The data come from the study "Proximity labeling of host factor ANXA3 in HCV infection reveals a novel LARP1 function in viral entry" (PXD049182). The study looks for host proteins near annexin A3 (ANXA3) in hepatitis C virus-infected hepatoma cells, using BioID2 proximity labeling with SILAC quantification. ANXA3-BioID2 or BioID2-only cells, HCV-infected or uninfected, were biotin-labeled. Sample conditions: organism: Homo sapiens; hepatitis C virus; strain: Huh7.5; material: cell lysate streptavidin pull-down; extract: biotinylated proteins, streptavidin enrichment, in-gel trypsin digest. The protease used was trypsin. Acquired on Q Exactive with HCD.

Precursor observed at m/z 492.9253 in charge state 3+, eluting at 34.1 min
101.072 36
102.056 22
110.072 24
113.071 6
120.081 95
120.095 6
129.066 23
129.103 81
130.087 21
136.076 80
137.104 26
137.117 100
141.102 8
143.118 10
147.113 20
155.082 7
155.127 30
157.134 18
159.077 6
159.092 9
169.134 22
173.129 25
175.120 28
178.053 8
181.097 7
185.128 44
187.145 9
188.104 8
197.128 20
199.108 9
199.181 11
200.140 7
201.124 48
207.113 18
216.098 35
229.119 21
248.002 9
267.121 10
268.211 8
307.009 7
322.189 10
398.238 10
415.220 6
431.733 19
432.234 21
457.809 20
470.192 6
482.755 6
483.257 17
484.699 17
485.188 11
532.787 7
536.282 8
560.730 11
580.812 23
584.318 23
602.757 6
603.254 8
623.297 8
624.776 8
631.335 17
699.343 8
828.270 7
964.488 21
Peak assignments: y1 +R(+10) (185.128), y3 +NV (398.238), y4 +W (584.318), y5 +D (699.343), y7 +K(+8)E (964.488), y7^2+ (482.755), y9^2+ +PV (580.812), y10^2+ +T (631.335), b2 +TN (216.098), a2 (188.104), imm E (102.056), imm W (159.092)
Putative peptide: TNTPVK(+8)EDWNVR(+10) (prob. 99%)
Calculated monoisotopic mass: 1475.7488 Da
Precursor mass error: +3.6 ppm
Share of listed intensity explained: 18%
Bond coverage: 7 of 11
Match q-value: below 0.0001
Order not shown by the fragments: T1-N2, P4-V5, K6-E7, N10-V11